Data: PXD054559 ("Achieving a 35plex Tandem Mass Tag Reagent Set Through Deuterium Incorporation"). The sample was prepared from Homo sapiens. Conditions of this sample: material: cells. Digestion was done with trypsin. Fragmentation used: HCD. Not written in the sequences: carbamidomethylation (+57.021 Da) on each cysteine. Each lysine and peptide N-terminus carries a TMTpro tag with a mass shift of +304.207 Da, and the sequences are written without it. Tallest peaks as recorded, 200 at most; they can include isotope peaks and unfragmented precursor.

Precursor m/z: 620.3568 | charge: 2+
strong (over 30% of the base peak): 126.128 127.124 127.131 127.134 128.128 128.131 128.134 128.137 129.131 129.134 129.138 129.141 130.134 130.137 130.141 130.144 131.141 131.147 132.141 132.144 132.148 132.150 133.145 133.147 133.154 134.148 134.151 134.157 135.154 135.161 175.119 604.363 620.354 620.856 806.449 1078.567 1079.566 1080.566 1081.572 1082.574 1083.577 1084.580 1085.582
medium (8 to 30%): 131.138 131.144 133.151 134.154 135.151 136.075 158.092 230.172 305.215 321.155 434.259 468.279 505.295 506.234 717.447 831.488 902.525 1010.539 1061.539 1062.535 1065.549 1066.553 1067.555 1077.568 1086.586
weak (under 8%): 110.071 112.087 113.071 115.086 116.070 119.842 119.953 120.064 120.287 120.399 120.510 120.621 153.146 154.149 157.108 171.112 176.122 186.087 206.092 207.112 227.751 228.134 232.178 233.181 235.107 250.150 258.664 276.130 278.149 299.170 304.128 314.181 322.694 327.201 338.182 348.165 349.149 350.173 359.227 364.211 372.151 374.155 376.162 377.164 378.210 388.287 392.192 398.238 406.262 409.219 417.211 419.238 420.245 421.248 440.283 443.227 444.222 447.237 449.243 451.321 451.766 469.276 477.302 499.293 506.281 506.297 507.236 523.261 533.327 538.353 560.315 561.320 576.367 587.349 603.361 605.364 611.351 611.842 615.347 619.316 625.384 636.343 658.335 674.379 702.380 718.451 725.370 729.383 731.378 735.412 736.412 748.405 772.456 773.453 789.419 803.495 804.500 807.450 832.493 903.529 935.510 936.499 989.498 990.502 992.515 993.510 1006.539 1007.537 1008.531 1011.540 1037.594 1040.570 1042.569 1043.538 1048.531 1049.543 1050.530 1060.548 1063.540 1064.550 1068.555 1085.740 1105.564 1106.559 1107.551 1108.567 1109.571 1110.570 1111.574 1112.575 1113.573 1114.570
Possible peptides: {"EAVLNAYR": "high"}
PTMs: only the fixed ones | Molecular formula: C49[13C]7H91N13[15N]2O16 | Calculated mass: 1238.6944 Da | Share of listed intensity explained: 67% | Bond coverage: 7 of 7 | Source protein: Condensin complex subunit 1 (NCAPD2, Q15021) | Protein's organism: Homo sapiens | Stretches of unproven order: none
Labelled peaks: immonium R-NH3 112.087, reporter 126.128, reporter 127.124, reporter 127.131, reporter 127.134, reporter 128.128, reporter 128.131, reporter 128.134, reporter 128.137, reporter 129.131, reporter 129.134, reporter 129.138, reporter 129.141, reporter 130.134, reporter 130.137, reporter 130.141, reporter 130.144, reporter 131.138, reporter 131.141, reporter 131.144, reporter 131.147, reporter 132.141, reporter 132.144, reporter 132.148, reporter 132.150, reporter 133.145, reporter 133.147, reporter 133.151, reporter 133.154, reporter 134.148, reporter 134.151, reporter 134.154, reporter 134.157, reporter 135.151, reporter 135.154, reporter 135.161, immonium Y 136.075, y1-H2O 157.108, y1-NH3 158.092, y1 175.119, y1+i 176.122, int(LNA) 299.170, intact tag 305.215, y2-NH3 321.155, int(VLN) 327.201, y2 338.182, int(NAY) 349.149, y3-NH3 392.192, int(AVLN) 398.238, a1 406.262, y3 409.219, b1 434.259, a2 477.302, b2 505.295, y4-NH3 506.234, b2+i 506.297, y4-NH3+i 507.236, y4 523.261, a3 576.367, b3 604.363, b3+i 605.364, prec-H2O(2+) 611.351, prec-NH3(2+) 611.842, prec(2+) 620.354, prec(2+)+i 620.856, y5 636.343, b4 717.447, b4+i 718.451, y6 735.412, y6+i 736.412, y7-NH3 789.419, a5 803.495, a5+i 804.500, y7 806.449, y7+i 807.450, b5 831.488, b5+i 832.493, b6 902.525, b6+i 903.529